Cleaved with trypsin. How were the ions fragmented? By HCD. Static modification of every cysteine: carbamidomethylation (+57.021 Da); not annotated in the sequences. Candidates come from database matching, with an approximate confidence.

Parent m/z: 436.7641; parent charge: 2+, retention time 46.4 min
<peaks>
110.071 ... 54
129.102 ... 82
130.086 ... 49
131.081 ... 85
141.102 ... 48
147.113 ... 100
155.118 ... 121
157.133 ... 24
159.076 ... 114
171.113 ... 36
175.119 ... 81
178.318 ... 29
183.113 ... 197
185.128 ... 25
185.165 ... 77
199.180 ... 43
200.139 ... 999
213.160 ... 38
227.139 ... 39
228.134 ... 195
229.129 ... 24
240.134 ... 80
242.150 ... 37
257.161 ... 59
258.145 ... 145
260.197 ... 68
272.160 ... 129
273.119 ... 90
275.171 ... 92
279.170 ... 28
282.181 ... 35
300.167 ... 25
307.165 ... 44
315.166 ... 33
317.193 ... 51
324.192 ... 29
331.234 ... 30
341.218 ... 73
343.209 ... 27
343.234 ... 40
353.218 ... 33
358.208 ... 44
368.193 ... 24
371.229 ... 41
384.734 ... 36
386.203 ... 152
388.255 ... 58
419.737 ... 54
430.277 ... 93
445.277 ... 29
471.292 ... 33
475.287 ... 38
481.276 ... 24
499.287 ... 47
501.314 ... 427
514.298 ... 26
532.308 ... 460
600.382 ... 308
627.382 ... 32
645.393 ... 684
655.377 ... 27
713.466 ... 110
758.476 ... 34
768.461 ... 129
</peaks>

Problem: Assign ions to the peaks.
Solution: [(147.113, "y1 +K"), (275.171, "y2 +Q"), (388.255, "y3 +L"), (475.287, "y4 +S"), (532.308, "y5 +G"), (645.393, "y6 +L"), (758.476, "y7 +L"), (228.134, "b2 +NL"), (341.218, "b3 +L"), (129.102, "y1-H2O"), (130.086, "y1-NH3"), (257.161, "y2-H2O"), (258.145, "y2-NH3"), (371.229, "y3-NH3"), (514.298, "y5-H2O"), (627.382, "y6-H2O"), (324.192, "b3-NH3"), (200.139, "a2"), (171.113, "LG internal"), (242.150, "LQ internal"), (386.203, "GSLQ internal")]

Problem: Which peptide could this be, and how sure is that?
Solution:
#1 NLLGSLQK - good
Probably co-isolated: SALVALAAR [z=2] - b2 159.076, y1 175.119, b3 272.160, y3 317.193, y4 430.277, y5 501.314, y6 600.382, y7 713.466